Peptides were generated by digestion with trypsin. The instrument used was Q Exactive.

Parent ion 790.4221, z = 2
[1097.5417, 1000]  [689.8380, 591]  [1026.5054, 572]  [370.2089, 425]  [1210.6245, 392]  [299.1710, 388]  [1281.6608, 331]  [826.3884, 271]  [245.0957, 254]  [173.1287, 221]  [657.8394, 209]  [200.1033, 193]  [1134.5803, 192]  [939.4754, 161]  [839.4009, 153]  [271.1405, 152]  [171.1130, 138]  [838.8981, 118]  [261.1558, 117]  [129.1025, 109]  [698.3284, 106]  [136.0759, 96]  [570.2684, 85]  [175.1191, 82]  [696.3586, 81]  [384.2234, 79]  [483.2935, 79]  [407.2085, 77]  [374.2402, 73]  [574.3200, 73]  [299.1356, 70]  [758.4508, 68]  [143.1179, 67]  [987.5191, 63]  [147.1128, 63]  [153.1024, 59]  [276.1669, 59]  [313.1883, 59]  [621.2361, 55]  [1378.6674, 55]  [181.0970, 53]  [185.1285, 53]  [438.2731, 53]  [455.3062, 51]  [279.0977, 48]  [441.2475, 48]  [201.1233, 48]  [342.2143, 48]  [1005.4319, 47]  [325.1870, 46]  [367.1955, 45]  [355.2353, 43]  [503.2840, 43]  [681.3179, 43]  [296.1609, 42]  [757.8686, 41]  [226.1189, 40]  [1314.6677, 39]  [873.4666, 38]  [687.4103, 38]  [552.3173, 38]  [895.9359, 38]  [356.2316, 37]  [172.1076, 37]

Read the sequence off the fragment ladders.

Precursor m/z = 790.4221, charge = 2+, neutral mass = 1578.830 Da.

y fragments, read from the C-terminus, starting with one water and one proton (19.018):
y1 175.1191: +156.1013 = R
y2 276.1669: +101.0478 = T
y3 407.2085: +131.0416 = M
y4 570.2684: +163.0599 = Y
y5 698.3284: +128.0600 = Q
y6 826.3884: +128.0600 = Q
y7 939.4754: +113.0870 = L/I
y8 1026.5054: +87.0300 = S
y9 1097.5417: +71.0363 = A
y10 1210.6245: +113.0828 = L/I
y11 1281.6608: +71.0363 = A
Beyond the last y ion, up to the whole peptide (MH+): 298.18 = a gap of unknown composition

Series: b; read from: N-terminus; start: a proton (1.007):
b2 171.1130: +170.1057 = a gap that may be A + V, or G + L/I (this step gives no order)
b3 299.1710: +128.0580 = Q
b4 370.2089: +71.0379 = A
b5 483.2935: +113.0846 = L/I

That gives [gap 170.1057]QALASLQQYMTR; these steps do not settle the rest. Any L could be I.

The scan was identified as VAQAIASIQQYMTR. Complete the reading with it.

VA weighs 170.106, for the gap of 170.1057.
Total: 1578.819 Da calculated, 1578.830 Da from the precursor.

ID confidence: 90%
Labelled peaks: y1+ at 175.1191; y2+ at 276.1669; y3+ at 407.2085; y4+ at 570.2684; y5+ at 698.3284; y6+ at 826.3884; y7+ at 939.4754; y8+ at 1026.5054; y9+ at 1097.5417; y10+ at 1210.6245; y11+ at 1281.6608; b2+ at 171.1130; b3+ at 299.1710; b4+ at 370.2089; b5+ at 483.2935; y12-H2O++ at 696.3586; b2-H2O+ at 153.1024; a2+ at 143.1179; a4+ at 342.2143; int(AQ-CO) at 172.1076; int(AI) at 185.1285; int(AQ) at 200.1033; int(AQA) at 271.1405; int(QAI) at 313.1883; int(AQAI) at 384.2234; imm Y at 136.0759
Likely interfering peptide: TVPM[+15.9949]FNDALAELNK (2+), giving y1+ at 147.1128; b2+ at 201.1233; y2+ at 261.1558; y3+ at 374.2402; y4+ at 503.2840; y5+ at 574.3200; y6+ at 687.4103; y7+ at 758.4508; y8+ at 873.4666; y9+ at 987.5191; y10+ at 1134.5803; y12+ at 1378.6674